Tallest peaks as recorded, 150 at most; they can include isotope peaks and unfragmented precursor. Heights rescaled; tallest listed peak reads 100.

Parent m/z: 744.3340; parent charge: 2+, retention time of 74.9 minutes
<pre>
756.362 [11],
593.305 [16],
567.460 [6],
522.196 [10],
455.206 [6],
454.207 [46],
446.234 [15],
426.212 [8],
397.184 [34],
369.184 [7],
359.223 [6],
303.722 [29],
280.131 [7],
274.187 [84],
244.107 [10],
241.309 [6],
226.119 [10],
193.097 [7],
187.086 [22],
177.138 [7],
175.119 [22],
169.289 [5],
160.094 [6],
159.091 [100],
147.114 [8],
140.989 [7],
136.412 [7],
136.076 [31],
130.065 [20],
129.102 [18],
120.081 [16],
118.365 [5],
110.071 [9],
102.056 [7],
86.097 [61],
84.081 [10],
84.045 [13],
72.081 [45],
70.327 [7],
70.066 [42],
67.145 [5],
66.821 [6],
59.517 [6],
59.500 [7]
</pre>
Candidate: (-17.03)-QVWGYDYFGDVR
How sure: very high
Molecular formula: C71H90N16O20 | Calculated monoisotopic mass: 1486.6517 Da | Precursor mass error: +1.2 ppm | Bonds covered: 7 of 11 | Taxon: Fructobacillus tropaeoli | Observed mass: 1486.653 Da | Residues whose order the peaks leave open: Q1-W3, Y5-D6, G9-D10
Fragment ions:
72.081 V immonium
84.045 a1
120.081 F immonium
136.076 Y immonium
159.091 W immonium
160.094 W immonium iso1
175.119 y1
193.097 b2-H2O
244.107 WG internal
274.187 y2
397.184 b3
426.212 a4
446.234 y4
454.207 b4
455.206 b4 iso1
522.196 WGYD internal
593.305 y5
756.362 y6

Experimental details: Origin (species): Fructobacillus tropaeoli. The study examines how the lactic acid bacterium Fructobacillus tropaeoli CRL 2034 makes selenoproteins. Cells were grown with 0 or 5 ppm selenium, and their cell-free extracts were separated by size-exclusion chromatography with selenium detection by ICP-MS. The main selenium peak was then digested and analysed by shotgun proteomics. The sample: strain: CRL 2034; material: cell-free extract; medium: MRSf; time: 24 h growth; extract: size-exclusion chromatography selenium peak fraction, trypsin digest. Enzymatic digestion was performed using trypsin. Instrument: Q Exactive HF (fragmentation by HCD).